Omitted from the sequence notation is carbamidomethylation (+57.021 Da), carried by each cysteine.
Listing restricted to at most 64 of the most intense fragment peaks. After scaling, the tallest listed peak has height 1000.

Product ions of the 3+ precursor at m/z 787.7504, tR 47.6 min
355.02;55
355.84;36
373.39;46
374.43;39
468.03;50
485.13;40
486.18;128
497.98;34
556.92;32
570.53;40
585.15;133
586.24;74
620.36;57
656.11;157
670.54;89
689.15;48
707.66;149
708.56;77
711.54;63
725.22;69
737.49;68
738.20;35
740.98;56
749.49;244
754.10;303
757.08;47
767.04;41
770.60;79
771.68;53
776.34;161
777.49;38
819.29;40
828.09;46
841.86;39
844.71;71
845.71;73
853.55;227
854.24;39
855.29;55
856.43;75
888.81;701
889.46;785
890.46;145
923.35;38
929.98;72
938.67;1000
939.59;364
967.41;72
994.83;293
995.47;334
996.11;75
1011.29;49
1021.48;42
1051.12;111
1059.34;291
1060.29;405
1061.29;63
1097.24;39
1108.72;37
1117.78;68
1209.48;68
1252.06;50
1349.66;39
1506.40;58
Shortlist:
  DKEIVAQAPSILEFLSDDSRK, 99%
Error: +3.0 ppm; Share of listed intensity explained: 46%; Backbone bonds with an ion: 10 of 20; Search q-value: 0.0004; Organism: Trichococcus patagoniensis; Stretches of unproven order: Q7-A8, P9-I11, L12-E13, F14-L15, S16-K21
Fragment matches:
| m/z | ion |
|---|---|
| 967.41 | y8 |
| 1209.48 | y10 |
| 754.10 | y13(2+) |
| 853.55 | y15(2+) |
| 889.46 | y16(2+) |
| 938.67 | y17(2+) |
| 995.47 | y18(2+) |
| 1059.34 | y19(2+) |
| 749.49 | y20(3+) |
| 486.18 | b4 |
| 585.15 | b5 |
| 656.11 | b6 |
| 855.29 | b8 |
| 828.09 | b15(2+) |
| 355.02 | b3-18 |

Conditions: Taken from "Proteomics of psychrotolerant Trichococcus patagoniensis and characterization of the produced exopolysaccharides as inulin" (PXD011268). Organism of origin: Trichococcus patagoniensis. Experimental condition: strain: DSM 18806T; material: cells; treatment: growth at 30 °C; extract: French press lysate, in-gel tryptic digest; fraction: gel slice b. Enzyme used for proteolysis: trypsin. Instrument and fragmentation method: LTQ Orbitrap, CID. Expect fragment mass errors of up to 0.5 m/z.